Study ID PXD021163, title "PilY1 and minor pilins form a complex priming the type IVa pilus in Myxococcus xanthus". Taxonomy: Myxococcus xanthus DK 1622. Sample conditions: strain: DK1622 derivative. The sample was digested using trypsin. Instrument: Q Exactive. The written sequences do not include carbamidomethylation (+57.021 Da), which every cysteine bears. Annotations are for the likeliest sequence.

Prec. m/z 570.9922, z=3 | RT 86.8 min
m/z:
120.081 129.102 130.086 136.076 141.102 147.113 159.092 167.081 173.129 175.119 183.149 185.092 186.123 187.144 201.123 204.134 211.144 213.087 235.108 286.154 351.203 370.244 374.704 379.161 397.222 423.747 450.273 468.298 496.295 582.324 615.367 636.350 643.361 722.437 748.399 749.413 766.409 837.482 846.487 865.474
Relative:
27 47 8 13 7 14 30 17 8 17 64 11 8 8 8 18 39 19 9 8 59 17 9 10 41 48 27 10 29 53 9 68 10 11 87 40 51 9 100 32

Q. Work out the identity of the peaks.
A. y1 +K 147.113, y2 +G 204.134, y3 +F 351.203, y4 +V 450.273, y5 +W 636.350, y7 +PL 846.487, y7++ 423.747, b4 370.244, b6 +PD 582.324, b8 +PS 766.409, b9 +V 865.474, y1-H2O 129.102, y1-NH3 130.086, y2-H2O 186.123, b3-H2O++ 141.102, b8-H2O 748.399, b8-H2O++ 374.704, a9 837.482, internal PS-H2O 167.081, internal PL-CO 183.149, internal PS 185.092, internal PL 211.144, internal PD 213.087, internal WV 286.154, internal PLW 397.222, internal VPLW 496.295, internal PLWVF 643.361, immonium F 120.081, immonium W 159.092

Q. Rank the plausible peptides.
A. KLGAPDPSVPLWVFGK, 99%

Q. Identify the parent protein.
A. Lipoprotein (MXAN_1302, Q1DCR4), residues 101 to 116.